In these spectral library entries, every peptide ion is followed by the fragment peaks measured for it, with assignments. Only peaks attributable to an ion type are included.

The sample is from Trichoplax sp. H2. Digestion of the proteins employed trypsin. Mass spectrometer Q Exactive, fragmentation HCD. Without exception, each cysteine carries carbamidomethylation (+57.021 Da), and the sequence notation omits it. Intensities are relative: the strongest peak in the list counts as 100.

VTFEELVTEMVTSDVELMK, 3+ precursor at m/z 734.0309
102.055 36 imm(E)
104.053 68 imm(M)
120.081 53 imm(F)
129.102 18 y1-H2O
147.113 34 y1
173.128 61 a2
183.112 11 b2-H2O
201.123 50 b2
278.155 24 y2
391.233 56 y3
619.343 15 y5
701.345 14 b6-H2O
719.363 15 b6
821.403 46 y7
922.451 100 y8
1021.517 20 y9
1030.497 11 b9-H2O
Certainty: very strong, 99%

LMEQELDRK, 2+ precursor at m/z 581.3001
84.045 14 imm(E-H2O)
84.081 49 imm(K-NH3)
86.097 60 imm(L/I)
101.071 6 imm(Q)
102.055 7 imm(E)
104.053 4 imm(M)
129.102 100 y1-H2O
130.086 14 y1-NH3
147.112 21 y1
217.137 56 a2
245.131 20 b2
303.213 16 y2
450.233 9 y7-H2O++
660.361 7 y5
788.417 7 y6
917.462 24 y7
Certainty: very strong, 99%

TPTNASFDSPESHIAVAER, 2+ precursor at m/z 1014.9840
175.118 27 y1
199.107 16 b2
304.160 21 y2
375.197 91 y3
384.188 23 int. PTNA
467.226 18 b5-H2O
474.264 20 y4
485.232 71 b5
545.303 86 y5
554.253 16 b6-H2O
554.783 17 y10++
658.386 19 y6
834.360 37 b8
882.473 28 y8
1005.969 23 precursor-H2O++
1006.472 36 precursor-NH3++
1108.575 99 y10
1195.603 100 y11
1310.623 32 y12
1457.710 20 y13
Certainty: very strong, 99%